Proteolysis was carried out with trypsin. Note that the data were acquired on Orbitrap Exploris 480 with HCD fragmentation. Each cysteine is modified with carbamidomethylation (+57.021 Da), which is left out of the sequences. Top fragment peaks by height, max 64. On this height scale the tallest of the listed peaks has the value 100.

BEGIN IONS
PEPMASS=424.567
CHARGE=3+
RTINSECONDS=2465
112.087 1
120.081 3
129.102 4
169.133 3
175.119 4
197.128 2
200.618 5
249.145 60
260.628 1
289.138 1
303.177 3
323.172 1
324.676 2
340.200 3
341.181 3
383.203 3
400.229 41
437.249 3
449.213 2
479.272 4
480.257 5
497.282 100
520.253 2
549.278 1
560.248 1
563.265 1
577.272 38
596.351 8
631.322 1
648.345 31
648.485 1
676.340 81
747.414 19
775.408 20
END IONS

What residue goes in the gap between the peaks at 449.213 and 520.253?
The peaks are 71.040 apart, matching alanine (A) with residue mass 71.037.

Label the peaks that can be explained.
| m/z | ion |
|---|---|
| 175.12 | y1 |
| 303.18 | y3 |
| 400.23 | y4 |
| 200.62 | y4++ |
| 497.28 | y5 |
| 249.15 | y5++ |
| 596.35 | y6 |
| 449.21 | b3 |
| 520.25 | b4 |
| 260.63 | b4++ |
| 577.27 | b5 |
| 289.14 | b5++ |
| 676.34 | b6 |
| 775.41 | b7 |
| 383.20 | y4-NH3 |
| 480.26 | y5-NH3 |
| 560.25 | b5-NH3 |
| 549.28 | a5 |
| 648.35 | a6 |
| 747.41 | a7 |
| 169.13 | internal VP-CO |
| 197.13 | internal VP |
| 323.17 | internal PPGA |
| 112.09 | imm(R-NH3) |

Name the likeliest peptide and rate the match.
RYEAGVVPPGAR
Probability correct: 0.99